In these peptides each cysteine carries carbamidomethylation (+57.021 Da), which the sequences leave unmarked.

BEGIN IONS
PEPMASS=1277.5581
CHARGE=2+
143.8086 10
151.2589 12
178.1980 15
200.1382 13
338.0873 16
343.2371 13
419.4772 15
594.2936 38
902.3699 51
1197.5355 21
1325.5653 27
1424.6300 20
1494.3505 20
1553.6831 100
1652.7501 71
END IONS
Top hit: VDDEDTNLVEVEEEGTWGENFK [60%]
Fragment annotation: 1553.6831 y13, 1652.7501 y14, 902.3699 b8, 594.2936 y5, 1325.5653 y11, 1424.6300 y12

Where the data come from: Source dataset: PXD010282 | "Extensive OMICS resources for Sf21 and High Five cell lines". Organisms in this study: Spodoptera frugiperda and Trichoplusia ni. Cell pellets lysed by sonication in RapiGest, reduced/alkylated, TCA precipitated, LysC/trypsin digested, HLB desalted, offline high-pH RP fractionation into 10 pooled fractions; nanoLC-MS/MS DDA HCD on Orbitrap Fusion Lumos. Conditions of this sample: strain: High Five; material: cells; extract: tryptic peptides, high pH reversed-phase prefractionated; method: MaxQuant Andromeda peak list, HCD FTMS. The protein sample was treated with trypsin for digestion. The peak lists were processed by MaxQuant, which moves fragments of known charge to their 1+ m/z.